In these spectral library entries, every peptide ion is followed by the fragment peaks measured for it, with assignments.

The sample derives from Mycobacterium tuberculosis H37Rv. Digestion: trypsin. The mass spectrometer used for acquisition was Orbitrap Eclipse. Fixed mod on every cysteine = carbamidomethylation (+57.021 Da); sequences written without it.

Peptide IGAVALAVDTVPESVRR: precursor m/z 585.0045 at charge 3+
110.071 5
119.049 15
120.080 13
129.102 14
130.065 6
136.076 6
143.118 6 a2
157.133 16
159.091 16
169.133 6
171.113 9 b2
175.119 12 y1
181.657 7
183.149 8
185.128 14
185.165 9
197.128 5
211.145 6
226.119 5
228.134 7
230.115 5
242.150 36 b3
244.165 7
267.151 5
288.204 8
299.172 5
313.224 20 a4
341.221 8 b4
416.262 15
419.788 5
448.768 8
449.269 15
472.277 5 y8++
484.286 4
487.300 33
519.808 5
528.273 5
589.331 6
600.383 30
614.839 6 y11++
619.859 5
655.390 6
671.379 12 y12++
685.382 8
686.388 16
706.404 5
706.898 22 y13++
728.444 35
741.926 5
743.415 6 y6
756.431 5 y14++
770.393 7
776.946 9
800.482 8
820.461 17 y16++
829.491 100
842.457 5
896.530 11
897.527 21
908.451 5
928.548 9
985.578 57
998.540 5
1056.620 15
Estimated confidence: 0.99

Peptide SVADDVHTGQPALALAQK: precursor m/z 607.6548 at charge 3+
110.071 4 imm(H)
120.080 7
129.102 6 y1-H2O
133.065 3
136.076 4
158.092 9
159.112 66 a2
175.118 7
181.657 14
185.164 13
186.087 7
187.107 13 b2
213.159 12
221.083 5
226.117 4
254.159 5
257.164 3
258.145 5 b3
267.147 4
268.130 5
282.179 3 internal PAL
285.156 14
302.098 4 internal ADD
327.131 4
346.207 8 y3
406.258 4 y8++
431.704 6
459.298 5 y4
479.261 6
512.938 8
530.329 4 y5
538.229 4
559.321 16
579.327 4
605.840 100
617.849 10 y12++
639.271 3
643.415 7 y6
658.384 7 y13-H2O++
666.348 5
689.359 3
713.328 4
717.356 5
759.433 6
760.401 3
768.901 53
782.407 6 y15++
796.362 4
808.923 8 y16-H2O++
809.909 4
811.503 16 y8
817.928 27 y16++
824.351 10
846.434 5
957.512 9
996.578 7 y10
1010.447 6 b10
1015.522 5
1016.533 5
1023.451 4
1097.626 9 y11
1098.616 4
1145.587 4
1176.548 4
Estimated confidence: 0.99

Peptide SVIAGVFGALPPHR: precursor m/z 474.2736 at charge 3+
120.081 94 imm(F)
129.102 5
130.065 4
130.086 3
133.086 3
136.076 3
147.113 4
159.092 9
159.113 20 a2
175.087 3
175.119 20 y1
181.656 4
183.149 4
185.128 3
185.165 3
187.089 2
187.108 8 b2
191.118 9
211.145 3
217.097 18
233.165 9
234.125 5
242.150 3 internal IAG
245.093 14
253.646 5 y4++
261.160 2
262.119 18
262.151 6
276.135 3 internal FGA
285.088 2
288.203 3
300.193 2 b3
307.143 3
310.177 5
313.226 2
335.172 7
367.245 2
368.231 6
383.679 3
385.257 100
409.233 4 y3
421.215 3
428.072 24
431.172 4
446.083 2
447.752 3 y8++
465.725 4
466.221 3
489.260 3 y4-NH3
500.285 23
503.260 3
506.285 29 y4
506.364 2
515.234 2
559.358 6
619.368 4 y5
649.355 3
686.365 51
688.401 18
690.410 2 y6
747.430 12 y7
783.381 13
800.408 19
894.495 13 y8
Estimated confidence: 0.99

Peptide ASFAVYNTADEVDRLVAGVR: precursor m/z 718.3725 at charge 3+
120.080 52 imm(F)
136.075 5 imm(Y)
175.119 10 y1
181.649 6
181.667 10
199.180 5
203.118 13
215.138 6
233.165 55
243.133 10
251.121 19
261.092 5
261.160 39
272.172 17
276.136 4
279.116 7
288.134 23 b3-H2O
306.146 9 b3
343.209 13
356.219 8
377.183 17 b4
390.202 35
408.160 10
416.225 43
456.293 16
503.285 8
557.321 12 y10++
562.300 4
571.321 6
614.836 5 y11++
640.393 4
650.351 10 y12++
658.353 35
695.878 12
696.371 8
700.326 4
700.879 9 y13++
749.385 7 y14-NH3++
751.392 7
757.900 37 y14++
761.940 9
769.387 6
786.411 53
830.435 6
830.923 12 y15-NH3++
831.913 4
835.476 14
839.432 100 y15++
873.487 5
880.455 5 y16-NH3++
888.965 48 y16++
902.458 5
915.469 6
924.487 37 y17++
933.480 73
942.482 5
975.523 5
986.524 6
987.506 4
998.017 9 y18++
998.518 12 y18++ isotope
1046.565 40
1158.585 6
1175.604 46
Estimated confidence: 0.99